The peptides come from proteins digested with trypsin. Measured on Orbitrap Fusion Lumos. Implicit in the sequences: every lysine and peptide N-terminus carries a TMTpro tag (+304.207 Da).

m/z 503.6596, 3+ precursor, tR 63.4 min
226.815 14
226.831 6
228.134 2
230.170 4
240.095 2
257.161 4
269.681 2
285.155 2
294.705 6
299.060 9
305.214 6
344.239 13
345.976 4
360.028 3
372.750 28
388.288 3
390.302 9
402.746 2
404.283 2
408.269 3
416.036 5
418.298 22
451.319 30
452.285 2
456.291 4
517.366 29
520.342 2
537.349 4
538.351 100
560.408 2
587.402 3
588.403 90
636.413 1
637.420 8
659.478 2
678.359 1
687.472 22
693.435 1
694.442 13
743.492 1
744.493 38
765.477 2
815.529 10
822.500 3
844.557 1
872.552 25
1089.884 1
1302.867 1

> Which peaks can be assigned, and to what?
y1 = 451.319; y2 = 538.351; y2^2+ = 269.681; y3 = 637.420; y4 = 694.442; y5 = 765.477; y6 = 822.500; b1 = 418.298; b2 = 517.366; b3 = 588.403; b4 = 687.472; b5 = 744.493; b6 = 815.529; b7 = 872.552; y2-18 = 520.342; y6-18^2+ = 402.746; y7-18^2+ = 452.285; a1 = 390.302; a3 = 560.408; a4 = 659.478; a7 = 844.557; internal-AVG = 228.134; internal-VGAG = 285.155; intact tag = 305.214

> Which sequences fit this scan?
IVAVGAGVSK, confident

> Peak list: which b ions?
b1, b2, b3, b4, b5, b6 and b7.